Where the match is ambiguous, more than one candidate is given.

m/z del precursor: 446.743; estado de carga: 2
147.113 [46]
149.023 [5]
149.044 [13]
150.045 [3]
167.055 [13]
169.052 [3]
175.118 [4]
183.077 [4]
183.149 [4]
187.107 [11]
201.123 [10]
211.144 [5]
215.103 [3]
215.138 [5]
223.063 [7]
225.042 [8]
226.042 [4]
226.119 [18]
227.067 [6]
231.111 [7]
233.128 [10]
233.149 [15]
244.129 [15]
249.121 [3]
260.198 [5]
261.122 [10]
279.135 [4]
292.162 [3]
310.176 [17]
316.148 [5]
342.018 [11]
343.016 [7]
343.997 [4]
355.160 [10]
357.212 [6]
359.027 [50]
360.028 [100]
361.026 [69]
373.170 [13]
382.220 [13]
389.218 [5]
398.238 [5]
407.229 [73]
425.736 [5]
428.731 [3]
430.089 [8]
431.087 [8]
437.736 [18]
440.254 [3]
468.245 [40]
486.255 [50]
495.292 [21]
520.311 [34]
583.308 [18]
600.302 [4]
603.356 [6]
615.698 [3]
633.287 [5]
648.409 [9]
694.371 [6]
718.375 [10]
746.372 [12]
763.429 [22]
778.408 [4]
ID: (+42.01)-SDKLPYK
Certainty: near certain
Alternatives: n/a
Formula: C41H65N9O13
Calculated mass: 891.4702 Da
Explained intensity: 49%
Bonds covered: 6 of 6
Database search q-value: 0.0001
Source protein: Adenosylhomocysteinase (AHCY, P23526)
Protein's organism: Homo sapiens
Observed mass: 891.471 Da
Peak annotations:
* 147.113 = y1
* 310.176 = y2
* 407.229 = y3
* 520.311 = y4
* 648.409 = y5
* 763.429 = y6
* 382.220 = y6++
* 373.170 = b3
* 486.255 = b4
* 583.308 = b5
* 292.162 = b5++
* 746.372 = b6
* 389.218 = y3-H2O
* 227.067 = b2-H2O
* 355.160 = b3-H2O
* 468.245 = b4-H2O
* 718.375 = a6
* 437.736 = precursor-H2O++
* 183.149 = int. LP-CO
* 211.144 = int. LP
* 233.128 = int. PY-CO
* 244.129 = int. DK
* 261.122 = int. PY
* 357.212 = int. DKL

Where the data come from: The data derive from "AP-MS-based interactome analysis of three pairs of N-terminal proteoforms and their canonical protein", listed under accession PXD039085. The sample derives from Homo sapiens. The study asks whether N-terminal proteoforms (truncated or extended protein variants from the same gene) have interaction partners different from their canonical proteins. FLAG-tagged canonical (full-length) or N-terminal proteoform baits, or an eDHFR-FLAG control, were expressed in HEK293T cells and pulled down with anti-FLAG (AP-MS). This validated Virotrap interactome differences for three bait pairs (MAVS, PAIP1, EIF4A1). Conditions of this sample: strain: HEK293T; material: cells (anti-FLAG pull-down from lysate); treatment: bait PAIP1-FLAG canonical (full-length). Enzyme used for proteolysis: trypsin. For these measurements the instrument was Q Exactive HF and fragmentation was done by HCD.